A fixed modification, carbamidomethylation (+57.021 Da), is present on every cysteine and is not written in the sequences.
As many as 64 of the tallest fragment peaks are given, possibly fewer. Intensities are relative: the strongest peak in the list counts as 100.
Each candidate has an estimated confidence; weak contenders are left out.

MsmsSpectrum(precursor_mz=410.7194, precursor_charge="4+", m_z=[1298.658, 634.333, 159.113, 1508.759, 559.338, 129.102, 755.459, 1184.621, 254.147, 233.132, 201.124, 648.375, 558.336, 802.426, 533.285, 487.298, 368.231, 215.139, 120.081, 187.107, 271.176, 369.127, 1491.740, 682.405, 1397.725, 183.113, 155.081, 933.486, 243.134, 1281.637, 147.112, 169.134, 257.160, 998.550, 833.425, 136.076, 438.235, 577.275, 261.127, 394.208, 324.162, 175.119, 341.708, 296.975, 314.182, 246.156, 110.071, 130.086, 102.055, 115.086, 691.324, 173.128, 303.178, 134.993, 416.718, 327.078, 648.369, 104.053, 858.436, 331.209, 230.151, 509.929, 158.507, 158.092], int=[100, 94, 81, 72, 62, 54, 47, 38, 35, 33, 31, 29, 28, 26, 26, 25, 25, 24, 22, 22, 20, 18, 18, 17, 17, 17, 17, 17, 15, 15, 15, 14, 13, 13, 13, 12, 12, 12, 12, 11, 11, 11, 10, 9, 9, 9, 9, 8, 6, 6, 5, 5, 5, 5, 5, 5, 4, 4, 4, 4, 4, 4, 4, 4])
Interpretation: IEVNGEGRHPLYQK - high
PTMs: none
Precursor error: +0.4 ppm
Share of listed intensity explained: 32%
Cleavages seen: 7 of 13
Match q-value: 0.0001
Species: Escherichia coli
Residues whose order the peaks leave open: I1-E2, G5-E6, G7-H9, P10-L11, Y12-Q13
Fragment annotation: imm. E (102.06); imm. H (110.07); y1-H2O+ (129.10); y1-NH3+ (130.09); imm. Y (136.08); y1+ (147.11); a2+ (215.14); b2+ (243.13); y2-H2O+ (257.16); y3+ (438.24); y5+ (648.37); y8+ (998.55); y10+ (1184.62); y11-NH3+ (1281.64); y11+ (1298.66); y12+ (1397.73); y13-H2O+ (1508.76)

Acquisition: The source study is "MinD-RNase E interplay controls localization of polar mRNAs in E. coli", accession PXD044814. The specimen is from Escherichia coli. Sample details: strain: chi1488 (minicell-producing); material: minicells (cell poles); extract: anti-GFP pull-down of MS2-GFP-bound RNA, on-bead tryptic digest. Digestion: trypsin. Source instrument: Q Exactive Plus. Note that fragments of known charge are reported as if singly charged.